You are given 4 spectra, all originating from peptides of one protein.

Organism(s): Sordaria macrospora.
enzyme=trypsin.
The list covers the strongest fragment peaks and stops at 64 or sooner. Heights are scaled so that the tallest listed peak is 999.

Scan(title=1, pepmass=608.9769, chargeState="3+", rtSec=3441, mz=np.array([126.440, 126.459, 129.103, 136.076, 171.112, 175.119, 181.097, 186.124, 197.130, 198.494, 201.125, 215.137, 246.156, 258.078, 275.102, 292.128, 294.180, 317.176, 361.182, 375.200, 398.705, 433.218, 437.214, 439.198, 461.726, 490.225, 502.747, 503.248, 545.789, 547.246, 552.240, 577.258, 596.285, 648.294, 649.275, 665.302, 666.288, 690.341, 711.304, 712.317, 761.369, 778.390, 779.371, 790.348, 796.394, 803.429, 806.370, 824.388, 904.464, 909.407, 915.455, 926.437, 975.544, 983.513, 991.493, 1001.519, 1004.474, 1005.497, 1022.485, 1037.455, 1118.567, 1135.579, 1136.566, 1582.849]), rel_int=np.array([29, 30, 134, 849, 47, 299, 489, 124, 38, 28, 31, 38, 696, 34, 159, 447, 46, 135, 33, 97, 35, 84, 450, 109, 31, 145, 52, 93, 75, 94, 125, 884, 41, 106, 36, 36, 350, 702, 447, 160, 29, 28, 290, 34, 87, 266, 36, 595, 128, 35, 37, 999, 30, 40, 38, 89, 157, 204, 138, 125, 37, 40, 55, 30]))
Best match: PPTHYDLPTLLSEDAR
Confidence in the match: confident, 99%
Peak assignments: 136.076: Imm-Y; 175.119: y1; 181.097: y3^2+; 197.130: int(TL-18); 201.125: int(LS); 215.137: int(TL); 246.156: y2; 361.182: y3; 433.218: b4; 490.225: y4; 502.747: b9-18^2+; 577.258: y5; 596.285: b5; 690.341: y6; 711.304: b6; 796.394: a7; 803.429: y7; 806.370: b7-18; 824.388: b7; 904.464: y8; 983.513: y9-18; 1001.519: y9; 1004.474: b9-18; 1022.485: b9; 1135.579: b10

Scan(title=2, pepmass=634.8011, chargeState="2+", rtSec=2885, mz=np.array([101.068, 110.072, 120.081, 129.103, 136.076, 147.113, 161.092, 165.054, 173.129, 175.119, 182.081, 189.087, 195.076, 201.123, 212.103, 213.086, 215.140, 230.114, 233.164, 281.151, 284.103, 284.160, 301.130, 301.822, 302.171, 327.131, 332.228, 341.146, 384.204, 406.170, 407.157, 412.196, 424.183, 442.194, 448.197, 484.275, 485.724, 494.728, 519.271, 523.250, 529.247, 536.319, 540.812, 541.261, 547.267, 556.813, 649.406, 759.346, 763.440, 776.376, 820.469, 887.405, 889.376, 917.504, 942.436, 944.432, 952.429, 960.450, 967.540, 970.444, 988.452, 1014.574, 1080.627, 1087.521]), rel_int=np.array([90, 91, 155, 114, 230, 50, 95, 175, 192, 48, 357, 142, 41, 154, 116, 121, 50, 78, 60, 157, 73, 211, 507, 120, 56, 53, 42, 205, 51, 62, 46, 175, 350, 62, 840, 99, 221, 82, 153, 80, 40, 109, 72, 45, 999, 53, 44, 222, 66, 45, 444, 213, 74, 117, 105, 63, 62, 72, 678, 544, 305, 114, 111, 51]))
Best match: YHFVPDQTVY
Confidence in the match: confident, 99%
Peak assignments: 110.072: Imm-H; 120.081: Imm-F; 136.076: Imm-Y; 173.129: int(TV-28); 182.081: y1; 201.123: int(TV); 212.103: int(QT-18); 213.086: int(PD); 230.114: int(QT); 281.151: y2; 301.130: b2; 341.146: int(PDQ); 384.204: int(HFV); 442.194: int(PDQT); 448.197: b3; 485.724: b8-18^2+; 494.728: b8^2+; 519.271: a4; 541.261: int(PDQTV); 547.267: b4; 759.346: b6; 887.405: b7; 970.444: b8-18; 988.452: b8; 1087.521: b9

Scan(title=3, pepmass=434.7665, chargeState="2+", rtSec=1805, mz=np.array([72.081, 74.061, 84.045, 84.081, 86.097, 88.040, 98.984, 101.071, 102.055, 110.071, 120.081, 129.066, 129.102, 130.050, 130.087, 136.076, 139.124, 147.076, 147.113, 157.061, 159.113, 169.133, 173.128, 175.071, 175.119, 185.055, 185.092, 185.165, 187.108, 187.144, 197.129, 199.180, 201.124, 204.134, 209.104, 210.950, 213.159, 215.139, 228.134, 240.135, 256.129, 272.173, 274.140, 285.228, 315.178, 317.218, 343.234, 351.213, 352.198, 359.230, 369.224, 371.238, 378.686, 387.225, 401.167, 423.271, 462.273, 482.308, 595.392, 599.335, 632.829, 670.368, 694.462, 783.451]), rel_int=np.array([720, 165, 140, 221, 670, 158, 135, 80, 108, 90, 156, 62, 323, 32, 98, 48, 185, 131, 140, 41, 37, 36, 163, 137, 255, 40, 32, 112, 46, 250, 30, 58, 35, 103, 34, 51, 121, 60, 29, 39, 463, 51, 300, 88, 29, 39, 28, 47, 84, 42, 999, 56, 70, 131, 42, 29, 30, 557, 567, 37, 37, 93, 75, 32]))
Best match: SSVLIPPR
Confidence in the match: confident, 99%
Peak assignments: 72.081: Imm-V; 86.097: Imm-L/I; 147.076: a2; 157.061: b2-18; 159.113: int(SV-28); 175.071: b2; 175.119: y1; 185.165: int(VL-28); 187.108: int(SV); 213.159: int(VL); 256.129: b3-18; 272.173: y2; 274.140: b3; 351.213: y3-18; 352.198: y3-17; 359.230: a4; 369.224: y3; 387.225: b4; 482.308: y4; 595.392: y5; 694.462: y6

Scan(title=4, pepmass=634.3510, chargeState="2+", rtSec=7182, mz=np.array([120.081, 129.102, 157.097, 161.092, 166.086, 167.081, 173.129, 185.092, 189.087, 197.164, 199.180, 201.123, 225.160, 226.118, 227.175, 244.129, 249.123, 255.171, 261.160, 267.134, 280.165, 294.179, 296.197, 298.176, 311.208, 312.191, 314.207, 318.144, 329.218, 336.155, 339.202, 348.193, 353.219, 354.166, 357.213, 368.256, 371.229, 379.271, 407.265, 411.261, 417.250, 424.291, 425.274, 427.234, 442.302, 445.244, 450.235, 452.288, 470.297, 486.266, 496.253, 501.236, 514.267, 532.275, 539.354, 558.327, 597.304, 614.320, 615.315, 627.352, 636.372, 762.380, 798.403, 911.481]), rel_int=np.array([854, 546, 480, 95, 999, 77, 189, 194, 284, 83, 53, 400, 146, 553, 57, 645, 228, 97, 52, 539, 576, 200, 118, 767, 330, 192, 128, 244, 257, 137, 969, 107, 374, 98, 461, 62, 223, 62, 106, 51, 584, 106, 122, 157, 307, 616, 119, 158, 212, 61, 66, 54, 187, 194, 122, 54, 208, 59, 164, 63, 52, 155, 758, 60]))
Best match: GVSLLPSLFSTF
Confidence in the match: confident, 99%
Peak assignments: 120.081: Imm-F; 129.102: a2; 157.097: b2; 161.092: int(ST-28); 166.086: y1; 167.081: int(PS-18); 173.129: int(SL-28); 185.092: int(PS); 189.087: int(ST); 199.180: int(LL-28); 201.123: int(SL); 226.118: b3-18; 227.175: int(LL); 244.129: b3; 249.123: y2-18; 261.160: int(LF); 267.134: y2; 280.165: int(LPS-18); 296.197: int(SLL-18); 298.176: int(LPS); 314.207: int(SLL); 329.218: a4; 336.155: y3-18; 339.202: b4-18; 348.193: int(SLF); 354.166: y3; 357.213: b4; 411.261: int(SLLP); 442.302: a5; 445.244: int(PSLF); 452.288: b5-18; 470.297: b5; 501.236: y4; 532.275: int(PSLFS); 614.320: y5; 636.372: b7-18; 798.403: y7; 911.481: y8

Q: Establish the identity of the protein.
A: FAS1 domain-containing protein (SMACR_01367, A0A8S8ZUV7).

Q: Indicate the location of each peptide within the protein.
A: GVSLLPSLFSTF (326-337), YHFVPDQTVY (427-436), PPTHYDLPTLLSEDAR (464-479), SSVLIPPR (517-524).

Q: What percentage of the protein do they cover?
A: 46 of 564 residues, which is 8%.